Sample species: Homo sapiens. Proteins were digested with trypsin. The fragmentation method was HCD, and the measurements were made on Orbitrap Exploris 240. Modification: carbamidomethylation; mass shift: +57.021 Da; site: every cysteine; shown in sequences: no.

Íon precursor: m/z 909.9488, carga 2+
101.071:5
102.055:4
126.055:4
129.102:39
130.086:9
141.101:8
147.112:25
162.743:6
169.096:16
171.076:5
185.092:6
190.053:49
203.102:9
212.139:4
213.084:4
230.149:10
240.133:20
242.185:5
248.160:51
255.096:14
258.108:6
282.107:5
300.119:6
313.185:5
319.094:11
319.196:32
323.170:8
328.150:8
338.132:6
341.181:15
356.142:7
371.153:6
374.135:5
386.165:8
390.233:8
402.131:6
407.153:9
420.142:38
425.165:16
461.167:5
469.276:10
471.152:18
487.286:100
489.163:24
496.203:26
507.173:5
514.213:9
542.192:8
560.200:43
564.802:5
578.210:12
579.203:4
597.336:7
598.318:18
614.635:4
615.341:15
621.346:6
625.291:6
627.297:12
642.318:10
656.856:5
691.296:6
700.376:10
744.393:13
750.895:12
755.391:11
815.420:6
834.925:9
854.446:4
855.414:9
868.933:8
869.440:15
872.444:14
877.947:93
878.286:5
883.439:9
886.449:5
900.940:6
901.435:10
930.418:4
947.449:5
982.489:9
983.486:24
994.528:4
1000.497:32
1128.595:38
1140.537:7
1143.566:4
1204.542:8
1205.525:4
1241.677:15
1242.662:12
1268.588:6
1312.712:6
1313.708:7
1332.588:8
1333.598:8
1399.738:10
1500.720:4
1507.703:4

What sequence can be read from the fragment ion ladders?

The precursor's neutral mass is 1817.883 Da, given m/z 909.9488 and charge 2+.

The y-ion series, read from the C-terminus, with a start of 19.018 (water plus a proton):
y1 147.112: +128.094 = K
y2 248.160: +101.048 = T
y3 319.196: +71.036 = A
y4 390.233: +71.037 = A
y5 487.286: +97.053 = P
y6 615.341: +128.055 = Q
y7 744.393: +129.052 = E
y8 872.444: +128.051 = Q
y9 1000.497: +128.053 = Q
y10 1128.595: +128.098 = K
y11 1241.677: +113.082 = L/I
y12 1312.712: +71.035 = A
y13 1399.738: +87.026 = S
Delta (MH+ - last y): 419.15 = residues not identified by this step

b series, N-terminal residue first, counted from a proton (1.007):
b1 190.053: +189.046 = M(+15.99) with the terminal +42.01
b2 319.094: +129.041 = E
b3 420.142: +101.048 = T
b4 507.173: +87.031 = S
b5 578.210: +71.037 = A
b6 691.296: +113.086 = L/I
b8 947.449: +256.153 = a gap that could be K + Q
b10 1204.542: +257.093 = a gap that could be C(+57.02) + P, or E + Q
b11 1332.588: +128.046 = Q

The peptide assignment is [Acetyl]-M[Oxidation]ETSALKQQEQPAATK, for which the calculated mass is 1817.883 Da. Caveat: nothing in these steps tells L from I.

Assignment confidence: 99%
Fragment annotation:
487.286 → y5
877.947 → precursor-CH4SO^2+
248.160 → y2
190.053 → b1
560.200 → b5-H2O
129.102 → y1-H2O
420.142 → b3
1128.595 → y10
1000.497 → y9
319.196 → y3
147.112 → y1
489.163 → b4-H2O
983.486 → y9-NH3
240.133 → int PAA
598.318 → y6-NH3
169.096 → int PA
1241.677 → y11
341.181 → int PAAT
615.341 → y6
255.096 → b2-CH4SO
872.444 → y8
744.393 → y7
627.297 → b6-CH4SO
578.210 → b5
750.895 → y14^2+
319.094 → b2
755.391 → b7-CH4SO
700.376 → y13^2+
1399.738 → y13
469.276 → y5-H2O
901.435 → precursor-NH3^2+
230.149 → y2-H2O
514.213 → b5-CH4SO
982.489 → y9-H2O
130.086 → y1-NH3
855.414 → y8-NH3
1333.598 → b11 isotope
390.233 → y4
141.101 → int PA-CO
1204.542 → b10
386.165 → int QQE
1332.588 → b11
356.142 → b3-CH4SO
597.336 → y6-H2O
1313.708 → y12 isotope
1312.712 → y12
258.108 → int QE
402.131 → b3-H2O
621.346 → y11^2+
900.940 → precursor-H2O^2+
691.296 → b6
815.420 → y15^2+
656.856 → y12^2+
101.071 → immonium Q
507.173 → b4
947.449 → b8
242.185 → int LK
564.802 → y10^2+
930.418 → b8-NH3
102.055 → immonium E